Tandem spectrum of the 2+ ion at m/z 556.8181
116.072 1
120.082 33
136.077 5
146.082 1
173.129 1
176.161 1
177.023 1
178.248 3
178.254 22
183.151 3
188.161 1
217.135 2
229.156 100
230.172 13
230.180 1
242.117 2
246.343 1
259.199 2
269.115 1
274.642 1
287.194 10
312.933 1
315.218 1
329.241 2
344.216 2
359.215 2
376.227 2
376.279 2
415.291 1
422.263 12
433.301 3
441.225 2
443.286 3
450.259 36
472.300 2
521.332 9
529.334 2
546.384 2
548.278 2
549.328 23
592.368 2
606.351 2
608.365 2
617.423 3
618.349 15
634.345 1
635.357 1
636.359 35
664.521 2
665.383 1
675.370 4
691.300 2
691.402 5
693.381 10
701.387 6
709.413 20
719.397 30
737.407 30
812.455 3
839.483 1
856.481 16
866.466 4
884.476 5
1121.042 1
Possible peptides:
1) (tmt)-GYVSTFPL (prob. 0.98)
Error: +9.0 ppm | Backbone bonds with an ion: 6 of 7 | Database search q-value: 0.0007 | From protein: Uncharacterized protein (Dhaf_0992, B8FYG5) | Organism: Desulfitobacterium hafniense | Measured neutral mass: 1111.622 Da | Order taken from the database: P7-L8
Fragment annotation: imm F = 120.082, imm Y = 136.077, y2 = 229.156, intact tag = 230.172, a1 = 259.199, b1 = 287.194, y3 = 376.227, a2 = 422.263, b2 = 450.259, a3 = 521.332, b3 = 549.328, a4 = 608.365, b4-H2O = 618.349, b4 = 636.359, a5 = 709.413, b5-H2O = 719.397, b5 = 737.407, a6 = 856.481, b6-H2O = 866.466, b6 = 884.476

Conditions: Organism of origin: Desulfitobacterium hafniense DCB-2. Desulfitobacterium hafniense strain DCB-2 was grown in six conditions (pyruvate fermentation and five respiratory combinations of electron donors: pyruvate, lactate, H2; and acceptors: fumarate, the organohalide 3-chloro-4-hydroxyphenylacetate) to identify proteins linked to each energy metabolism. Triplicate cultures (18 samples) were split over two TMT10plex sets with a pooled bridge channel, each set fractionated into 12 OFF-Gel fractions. Sample details: strain: DCB-2; material: cells; extract: OFF-Gel peptide fraction; fraction: 06. Proteins were cut into peptides with trypsin. Setup: Orbitrap Fusion Lumos, HCD.